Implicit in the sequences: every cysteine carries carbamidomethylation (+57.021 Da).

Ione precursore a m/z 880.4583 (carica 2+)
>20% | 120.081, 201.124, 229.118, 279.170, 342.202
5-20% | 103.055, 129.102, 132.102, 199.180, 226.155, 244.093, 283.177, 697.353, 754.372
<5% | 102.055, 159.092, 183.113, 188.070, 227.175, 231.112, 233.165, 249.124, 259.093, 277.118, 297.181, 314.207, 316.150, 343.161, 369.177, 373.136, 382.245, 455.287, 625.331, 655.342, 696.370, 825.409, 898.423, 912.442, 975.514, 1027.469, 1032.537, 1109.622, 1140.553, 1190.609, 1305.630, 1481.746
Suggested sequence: DLIIDSAGPKVNEEFL [0.99]
PTMs: none | Monoisotopic mass: 1758.9040 Da | Mass error: -1.1 ppm | Backbone bonds with an ion: 9 of 15
Marked peaks: 132.102 is y1 | 279.170 is y2 | 975.514 is y8 | 1032.537 is y9 | 1190.609 is y11 | 1305.630 is y12 | 229.118 is b2 | 342.202 is b3 | 455.287 is b4 | 1109.622 is b11 | 1481.746 is b14 | 201.124 is a2 | 314.207 is a3 | 199.180 is int LI-CO | 226.155 is int PK | 227.175 is int LI | 244.093 is int NE | 249.124 is int EF-CO | 259.093 is int EE | 277.118 is int EF | 283.177 is int GPK | 316.150 is int IDS | 343.161 is int VNE | 373.136 is int NEE | 382.245 is int GPKV | 697.353 is int PKVNEE | 102.055 is Imm-E | 120.081 is Imm-F

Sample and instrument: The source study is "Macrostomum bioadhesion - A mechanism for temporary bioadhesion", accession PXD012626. The analysed material came from Macrostomum lignano. Experimental condition: strain: DV1; material: adhesive footprints. Proteins were cut into peptides with chymotrypsin. Spectra were acquired by HCD fragmentation; the instrument was Q Exactive.